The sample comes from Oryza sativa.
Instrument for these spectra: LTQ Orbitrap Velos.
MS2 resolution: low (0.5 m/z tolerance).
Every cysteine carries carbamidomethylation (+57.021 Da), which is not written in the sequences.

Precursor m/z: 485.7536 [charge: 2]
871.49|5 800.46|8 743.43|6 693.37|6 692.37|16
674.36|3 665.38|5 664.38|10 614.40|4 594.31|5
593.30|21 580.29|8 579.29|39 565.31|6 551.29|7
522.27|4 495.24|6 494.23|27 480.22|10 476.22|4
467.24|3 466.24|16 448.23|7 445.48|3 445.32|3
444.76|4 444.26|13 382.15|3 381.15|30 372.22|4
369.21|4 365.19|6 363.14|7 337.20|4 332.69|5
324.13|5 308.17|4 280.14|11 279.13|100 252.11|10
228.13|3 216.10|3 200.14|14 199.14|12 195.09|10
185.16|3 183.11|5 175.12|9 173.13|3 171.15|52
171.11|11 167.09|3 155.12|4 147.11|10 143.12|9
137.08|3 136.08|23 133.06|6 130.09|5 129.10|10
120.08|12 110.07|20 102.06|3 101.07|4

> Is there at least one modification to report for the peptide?
Yes (phosphorylation on T2).

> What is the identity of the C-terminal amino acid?
It is lysine (K).

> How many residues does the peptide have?
8 residues long.

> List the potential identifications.
PT(ph)VVLAYK
Match confidence: 99%

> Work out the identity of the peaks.
m/z 147.11: y1
m/z 381.15: y3
m/z 494.23: y4
m/z 593.30: y5
m/z 692.37: y6
m/z 279.13: b2
m/z 129.10: y1-H2O
m/z 363.14: y3-H2O
m/z 476.22: y4-H2O
m/z 674.36: y6-H2O
m/z 136.08: imm. Y
m/z 382.15: y3 isotope
m/z 495.24: y4 isotope
m/z 594.31: y5 isotope
m/z 693.37: y6 isotope